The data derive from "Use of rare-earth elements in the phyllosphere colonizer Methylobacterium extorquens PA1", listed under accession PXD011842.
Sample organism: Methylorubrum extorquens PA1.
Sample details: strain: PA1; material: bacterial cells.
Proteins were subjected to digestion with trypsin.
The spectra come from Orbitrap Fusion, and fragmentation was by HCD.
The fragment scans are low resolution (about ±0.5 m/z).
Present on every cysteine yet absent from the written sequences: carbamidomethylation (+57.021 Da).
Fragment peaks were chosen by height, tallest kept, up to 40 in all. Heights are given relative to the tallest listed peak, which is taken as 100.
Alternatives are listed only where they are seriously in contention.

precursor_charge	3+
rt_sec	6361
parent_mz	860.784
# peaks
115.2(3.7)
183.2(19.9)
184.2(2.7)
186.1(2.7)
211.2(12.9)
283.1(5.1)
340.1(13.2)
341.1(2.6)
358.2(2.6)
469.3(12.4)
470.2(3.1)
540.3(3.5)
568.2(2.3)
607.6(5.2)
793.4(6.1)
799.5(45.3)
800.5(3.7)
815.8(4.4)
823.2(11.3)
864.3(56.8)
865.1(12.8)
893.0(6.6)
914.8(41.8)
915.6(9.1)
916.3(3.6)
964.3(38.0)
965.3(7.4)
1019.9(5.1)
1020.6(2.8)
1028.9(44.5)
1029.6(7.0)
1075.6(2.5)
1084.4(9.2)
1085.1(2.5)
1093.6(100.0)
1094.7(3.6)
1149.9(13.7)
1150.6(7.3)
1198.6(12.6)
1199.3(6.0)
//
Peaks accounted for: y15(2+) at 864.3 | y21(3+) at 799.5 | y18(2+) at 1028.9 | y16(2+) at 914.8 | y17(2+) at 964.3 | y20(2+) at 1149.9 | y21(2+) at 1198.6 | y22(3+) at 823.2 | y19-H2O(2+) at 1084.4 | y10(2+) at 607.6 | b3 at 283.1 | b1 at 115.2 | b2 at 186.1
Putative peptide: (+43.01)-AAPIEEVTPGMIDREIEAVELVR (speculative)